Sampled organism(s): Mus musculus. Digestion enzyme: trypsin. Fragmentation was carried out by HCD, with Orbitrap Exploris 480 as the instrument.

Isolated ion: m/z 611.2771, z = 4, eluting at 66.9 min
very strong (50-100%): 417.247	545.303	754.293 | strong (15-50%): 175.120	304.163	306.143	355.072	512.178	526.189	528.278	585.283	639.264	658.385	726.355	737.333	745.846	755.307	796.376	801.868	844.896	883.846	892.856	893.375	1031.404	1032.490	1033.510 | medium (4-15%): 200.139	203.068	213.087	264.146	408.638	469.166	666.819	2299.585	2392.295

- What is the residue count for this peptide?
  22 residues.

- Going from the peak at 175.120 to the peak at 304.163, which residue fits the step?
  Peak-to-peak difference 129.043; matches glutamate (E), residue mass 129.043.

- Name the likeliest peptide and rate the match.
  SDEHGIDPTGTYHGDSDLQLER
Probability correct: 0.99
Not ruled out: none

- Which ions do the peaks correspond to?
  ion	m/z
y1	175.120
b2	203.068
internal DP	213.087
y4-H2O^2	264.146
y2	304.163
y3	417.247
b4	469.166
b5	526.189
y4-NH3	528.278
y4	545.303
y10^2	585.283
b6	639.264
y5	658.385
y11^2	666.819
y13-NH3^2	737.333
y13^2	745.846
b7	754.293
y14^2	796.376
y15^2	844.896
b17-H2O^2	883.846
b17^2	892.856
y9	1032.490